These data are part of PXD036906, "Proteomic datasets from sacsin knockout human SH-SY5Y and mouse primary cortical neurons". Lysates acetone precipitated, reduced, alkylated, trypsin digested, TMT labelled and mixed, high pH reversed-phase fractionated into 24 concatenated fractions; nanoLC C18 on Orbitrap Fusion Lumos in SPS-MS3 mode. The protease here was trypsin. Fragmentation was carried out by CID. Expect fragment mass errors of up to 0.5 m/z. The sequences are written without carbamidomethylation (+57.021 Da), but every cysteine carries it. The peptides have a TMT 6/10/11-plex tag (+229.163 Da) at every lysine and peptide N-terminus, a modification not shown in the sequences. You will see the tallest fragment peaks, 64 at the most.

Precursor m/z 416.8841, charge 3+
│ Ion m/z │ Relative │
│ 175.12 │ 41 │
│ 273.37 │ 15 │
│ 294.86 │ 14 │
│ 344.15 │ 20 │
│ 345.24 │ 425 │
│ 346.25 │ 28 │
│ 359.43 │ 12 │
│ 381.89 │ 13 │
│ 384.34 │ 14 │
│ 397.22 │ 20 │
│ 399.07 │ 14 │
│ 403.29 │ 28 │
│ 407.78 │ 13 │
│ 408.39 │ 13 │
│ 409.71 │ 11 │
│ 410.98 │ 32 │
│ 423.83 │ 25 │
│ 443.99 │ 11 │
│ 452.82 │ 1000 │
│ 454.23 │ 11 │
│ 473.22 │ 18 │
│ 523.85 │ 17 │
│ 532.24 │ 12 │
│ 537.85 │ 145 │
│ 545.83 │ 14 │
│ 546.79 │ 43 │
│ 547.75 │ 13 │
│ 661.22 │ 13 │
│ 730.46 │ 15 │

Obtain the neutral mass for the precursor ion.
1247.630 Da, the result of (m/z minus 1.00728) times 3.

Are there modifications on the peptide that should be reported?
None.

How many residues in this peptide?
Its length is 8 residues.

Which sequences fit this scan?
  DSREEVER 99%

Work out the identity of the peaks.
y1 (175.12); b1 (345.24); y3 (403.29); p-H2O+++ (410.98); b5++ (423.83); y7++ (452.82); b7++ (537.85)

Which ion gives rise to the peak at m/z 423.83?
The peak at m/z 423.83 is b5++: the first 5 residues (DSREE), charge 2+.